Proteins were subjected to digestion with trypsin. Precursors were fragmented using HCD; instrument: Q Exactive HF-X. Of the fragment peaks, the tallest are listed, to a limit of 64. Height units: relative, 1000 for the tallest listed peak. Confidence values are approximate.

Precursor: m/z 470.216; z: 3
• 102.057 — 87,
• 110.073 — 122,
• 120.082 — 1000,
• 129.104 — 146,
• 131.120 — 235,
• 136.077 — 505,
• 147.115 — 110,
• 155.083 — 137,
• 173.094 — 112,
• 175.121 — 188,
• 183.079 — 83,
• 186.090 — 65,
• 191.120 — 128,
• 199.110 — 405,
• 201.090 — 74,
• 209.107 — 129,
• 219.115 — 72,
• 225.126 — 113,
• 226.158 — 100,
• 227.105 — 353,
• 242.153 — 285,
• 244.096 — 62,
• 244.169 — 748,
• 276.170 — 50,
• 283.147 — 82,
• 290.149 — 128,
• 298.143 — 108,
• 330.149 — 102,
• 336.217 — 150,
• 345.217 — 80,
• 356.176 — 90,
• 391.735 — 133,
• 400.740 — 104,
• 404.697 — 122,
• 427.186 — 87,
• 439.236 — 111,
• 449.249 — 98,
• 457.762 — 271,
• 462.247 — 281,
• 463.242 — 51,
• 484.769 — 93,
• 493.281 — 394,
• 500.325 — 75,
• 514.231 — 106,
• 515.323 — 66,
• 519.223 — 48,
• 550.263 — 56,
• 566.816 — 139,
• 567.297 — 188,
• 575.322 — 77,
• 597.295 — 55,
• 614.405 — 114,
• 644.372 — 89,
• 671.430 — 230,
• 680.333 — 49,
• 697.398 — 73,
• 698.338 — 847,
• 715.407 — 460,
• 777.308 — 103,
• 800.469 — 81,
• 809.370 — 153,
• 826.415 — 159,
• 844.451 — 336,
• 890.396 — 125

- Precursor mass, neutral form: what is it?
  By the relation M = (m/z − 1.00728) × 3, M is 1407.626 Da.

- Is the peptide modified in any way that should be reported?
  Nope.

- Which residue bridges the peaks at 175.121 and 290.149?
  Taking the difference yields 115.028, in agreement with aspartate (D), residue mass 115.027.

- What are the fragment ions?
  175.12	y1
290.15	y2
519.22	y4
777.31	y6
890.40	y7
514.23	y8++
283.15	a2
356.18	internal FAH
102.06	imm E
110.07	imm H
120.08	imm F
136.08	imm Y

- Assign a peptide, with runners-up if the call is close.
  YFAHIEENDDR
P(correct): 0.99

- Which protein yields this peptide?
  DUF4097 family beta strand repeat protein (KII88_04085, A0AB35FYN7, Leuconostoc gelidum), residues 220 to 230.

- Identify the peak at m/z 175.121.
  That peak, m/z 175.121, is y1: the last residue (R), charge 1+.

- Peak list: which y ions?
  y1, y2, y4, y6, y7 and y8.

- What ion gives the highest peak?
  Assignment for m/z 120.082: imm F, i.e. the immonium ion of phenylalanine.